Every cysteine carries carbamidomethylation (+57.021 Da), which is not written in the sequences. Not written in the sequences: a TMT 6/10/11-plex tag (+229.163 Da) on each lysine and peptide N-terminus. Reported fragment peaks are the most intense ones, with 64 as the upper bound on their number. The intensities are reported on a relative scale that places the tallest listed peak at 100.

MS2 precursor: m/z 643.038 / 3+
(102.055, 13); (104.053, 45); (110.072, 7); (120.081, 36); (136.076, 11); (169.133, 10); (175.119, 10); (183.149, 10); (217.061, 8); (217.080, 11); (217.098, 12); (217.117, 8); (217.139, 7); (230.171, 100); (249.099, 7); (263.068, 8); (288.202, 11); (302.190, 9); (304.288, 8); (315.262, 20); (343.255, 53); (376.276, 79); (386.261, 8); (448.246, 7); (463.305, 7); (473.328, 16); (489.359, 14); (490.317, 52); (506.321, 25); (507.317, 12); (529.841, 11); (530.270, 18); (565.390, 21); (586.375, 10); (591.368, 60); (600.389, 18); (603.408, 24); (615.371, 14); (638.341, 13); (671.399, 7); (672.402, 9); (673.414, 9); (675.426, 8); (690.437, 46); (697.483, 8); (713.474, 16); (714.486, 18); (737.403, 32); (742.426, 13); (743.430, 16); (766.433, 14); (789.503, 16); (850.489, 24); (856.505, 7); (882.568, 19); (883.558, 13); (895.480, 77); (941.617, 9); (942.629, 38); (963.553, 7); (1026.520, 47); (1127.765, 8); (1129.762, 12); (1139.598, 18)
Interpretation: SGTYVLIDM(ox)VLNK
Probability correct: 0.99
Lower-ranked matches: none in contention
Monoisotopic mass: 1926.0902 Da
Explained intensity: 30%
Bonds covered: 7 of 12
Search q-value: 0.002
Source protein: Receptor-type tyrosine-protein phosphatase N2 (Ptprn2, Q63475)
Protein positions: 941-953
Residues whose order the peaks leave open: S1-Y4, D8-V10
Annotated peaks:
* 104.05 = imm(M)
* 136.08 = imm(Y)
* 230.17 = whole tag
* 376.28 = y1
* 490.32 = y2
* 586.38 = y3-17
* 603.41 = y3
* 638.34 = b4
* 737.40 = b5
* 850.49 = b6
* 963.55 = b7

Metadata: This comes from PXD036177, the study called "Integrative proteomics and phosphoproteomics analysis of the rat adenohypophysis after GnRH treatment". The analysed material came from Rattus norvegicus. Sample details: material: adenohypophysis; multiplexed conditions: negative control and GnRH (gonadorelin) treated. Cleaved with trypsin. Run on Q Exactive HF, fragmented with HCD.